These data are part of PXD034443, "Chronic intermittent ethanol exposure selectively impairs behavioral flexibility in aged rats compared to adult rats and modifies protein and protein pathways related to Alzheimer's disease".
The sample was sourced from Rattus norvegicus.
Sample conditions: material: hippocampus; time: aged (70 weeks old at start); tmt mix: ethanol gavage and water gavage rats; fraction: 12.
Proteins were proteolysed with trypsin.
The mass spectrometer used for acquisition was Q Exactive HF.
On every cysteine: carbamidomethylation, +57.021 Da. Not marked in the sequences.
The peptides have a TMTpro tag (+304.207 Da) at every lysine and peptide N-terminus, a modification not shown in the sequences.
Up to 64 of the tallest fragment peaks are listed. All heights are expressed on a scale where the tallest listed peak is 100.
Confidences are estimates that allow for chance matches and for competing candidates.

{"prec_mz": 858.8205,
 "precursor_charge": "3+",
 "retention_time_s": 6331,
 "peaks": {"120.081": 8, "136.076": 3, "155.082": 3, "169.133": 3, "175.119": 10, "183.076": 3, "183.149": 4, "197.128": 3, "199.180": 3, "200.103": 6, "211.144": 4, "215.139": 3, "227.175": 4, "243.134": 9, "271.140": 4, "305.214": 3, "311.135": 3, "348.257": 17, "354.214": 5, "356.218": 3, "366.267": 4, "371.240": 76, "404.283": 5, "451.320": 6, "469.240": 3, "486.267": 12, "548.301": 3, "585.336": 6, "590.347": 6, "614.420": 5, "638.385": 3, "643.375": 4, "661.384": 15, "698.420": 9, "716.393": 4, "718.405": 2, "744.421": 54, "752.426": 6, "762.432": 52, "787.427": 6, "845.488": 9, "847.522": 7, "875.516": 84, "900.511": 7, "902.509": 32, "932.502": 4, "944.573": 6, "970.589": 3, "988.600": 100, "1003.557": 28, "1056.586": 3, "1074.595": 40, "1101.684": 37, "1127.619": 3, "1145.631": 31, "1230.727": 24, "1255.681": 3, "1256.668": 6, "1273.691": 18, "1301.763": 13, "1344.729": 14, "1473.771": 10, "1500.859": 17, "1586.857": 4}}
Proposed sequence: PSTATLLLEAQAATGFLVDPVR 99%
Chemical formula: C110[13C]7H193N27[15N]2O35
Calculated mass: 2573.4389 Da
Precursor mass error: +0.3 ppm
Explained intensity: 89%
Bond coverage: 18 of 21
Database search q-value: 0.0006
Stretches of unproven order: P1-T3, P20-V21
Annotation:
Imm-F	120.08
PV-CO internal	169.13
y1	175.12
PV internal	197.13
LL-CO internal	199.18
AQ internal	200.10
TL internal	215.14
LL internal	227.18
LE internal	243.13
AQA internal	271.14
tag ion	305.21
y3-NH3	354.21
LLE internal	356.22
y3	371.24
y4-NH3	469.24
y4	486.27
y5	585.34
b3	590.35
b4-H2O	643.38
b4	661.38
y6	698.42
b5-H2O	744.42
b5	762.43
y7	845.49
a6	847.52
b6	875.52
y8	902.51
b7-H2O	970.59
b7	988.60
y9	1003.56
y10-H2O	1056.59
y10	1074.60
b8	1101.68
y11-H2O	1127.62
y11	1145.63
b9	1230.73
y12-H2O	1255.68
y12-NH3	1256.67
y12	1273.69
b10	1301.76
y13	1344.73
y14	1473.77
b12	1500.86
y15	1586.86